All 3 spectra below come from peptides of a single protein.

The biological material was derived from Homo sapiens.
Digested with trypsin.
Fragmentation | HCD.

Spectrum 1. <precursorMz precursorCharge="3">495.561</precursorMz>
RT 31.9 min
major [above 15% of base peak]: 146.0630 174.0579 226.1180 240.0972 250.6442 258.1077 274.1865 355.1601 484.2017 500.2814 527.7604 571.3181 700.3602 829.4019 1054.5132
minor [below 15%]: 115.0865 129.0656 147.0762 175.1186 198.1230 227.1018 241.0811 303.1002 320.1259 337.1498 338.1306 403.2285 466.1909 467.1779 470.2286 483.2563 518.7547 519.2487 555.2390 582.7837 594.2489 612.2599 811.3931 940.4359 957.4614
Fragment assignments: y(1) = 175.1186, y(2) = 274.1865, y(3) = 403.2285, y(4) = 500.2814, y(4)++ = 250.6442, y(5) = 571.3181, y(6) = 700.3602, y(7) = 829.4019, y(8) = 957.4614, y(9) = 1054.5132, y(9)++ = 527.7604, b(1) = 174.0579, b(2) = 303.1002, y(4)-NH3 = 483.2563, y(7)-H2O = 811.3931, y(8)-NH3 = 940.4359, y(8)-H2O++ = 470.2286, y(9)-H2O++ = 518.7547, y(9)-NH3++ = 519.2487, y(10)-H2O++ = 582.7837, a(1) = 146.0630, int QP-CO = 198.1230, int QP = 226.1180, int PE = 227.1018, int EQ-H2O = 240.0972, int EQ = 258.1077, int EQP-H2O = 337.1498, int EQP = 355.1601, int PQEE = 484.2017, int PQEEA = 555.2390
Interpretation: (+42.01)-MEQPQEEAPEVR (confidence 99%)

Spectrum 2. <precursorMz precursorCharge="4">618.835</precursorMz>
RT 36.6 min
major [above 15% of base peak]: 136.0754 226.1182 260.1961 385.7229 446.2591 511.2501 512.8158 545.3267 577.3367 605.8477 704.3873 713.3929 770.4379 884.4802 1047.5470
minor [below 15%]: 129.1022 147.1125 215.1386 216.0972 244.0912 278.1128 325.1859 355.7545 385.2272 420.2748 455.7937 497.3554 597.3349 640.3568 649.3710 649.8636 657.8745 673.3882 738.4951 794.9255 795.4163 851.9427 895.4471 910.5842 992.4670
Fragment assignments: y(1) = 147.1125, y(2) = 260.1961, y(4) = 446.2591, y(5) = 545.3267, y(6) = 673.3882, y(7) = 770.4379, y(7)++ = 385.7229, y(8) = 884.4802, y(9) = 1047.5470, b(4) = 497.3554, b(7) = 738.4951, b(8)++ = 420.2748, b(9) = 910.5842, b(9)++ = 455.7937, b(10)++ = 512.8158, b(11)++ = 577.3367, b(11)+++ = 385.2272, b(12)++ = 605.8477, b(14)++ = 713.3929, b(15)++ = 794.9255, b(16)++ = 851.9427, y(1)-H2O = 129.1022, b(12)-NH3++ = 597.3349, b(13)-H2O++ = 640.3568, b(14)-H2O++ = 704.3873, int LT = 215.1386, int SQ = 216.0972, int PQ = 226.1182, int NE = 244.0912, int YN = 278.1128, int PQV = 325.1859, int PQVAD = 511.2501, immonium Y = 136.0754
Interpretation: RKLVAGLTANEGSQYNPQVADLK (confidence 99%)

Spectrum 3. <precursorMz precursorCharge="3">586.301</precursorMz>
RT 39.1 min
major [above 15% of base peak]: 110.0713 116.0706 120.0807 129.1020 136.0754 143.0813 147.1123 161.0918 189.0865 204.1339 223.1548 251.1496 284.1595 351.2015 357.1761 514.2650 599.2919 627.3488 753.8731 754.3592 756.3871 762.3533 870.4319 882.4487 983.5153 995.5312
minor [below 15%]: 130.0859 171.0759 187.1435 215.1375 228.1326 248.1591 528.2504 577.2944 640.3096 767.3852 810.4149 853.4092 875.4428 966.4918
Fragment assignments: y(1) = 147.1123, y(2) = 248.1591, y(5) = 640.3096, y(6) = 754.3592, y(7) = 882.4487, y(8) = 995.5312, y(12)++ = 753.8731, y(13)++ = 810.4149, b(2) = 251.1496, b(4) = 528.2504, b(5) = 599.2919, b(6) = 762.3533, b(7) = 875.4428, y(1)-H2O = 129.1020, y(1)-NH3 = 130.0859, y(2)-NH3++ = 116.0706, a(2) = 223.1548, immonium H = 110.0713, immonium F = 120.0807, immonium Y = 136.0754
Interpretation: HIYNAYLKNFNMTK (confidence 99%)

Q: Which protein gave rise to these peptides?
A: Peroxisome proliferator-activated receptor delta (PPARD, Q03181).

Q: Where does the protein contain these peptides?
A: MEQPQEEAPEVR (1-12), RKLVAGLTANEGSQYNPQVADLK (154-176), HIYNAYLKNFNMTK (181-194).

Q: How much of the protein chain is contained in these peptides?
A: In residues: 49 of 441, or 11%.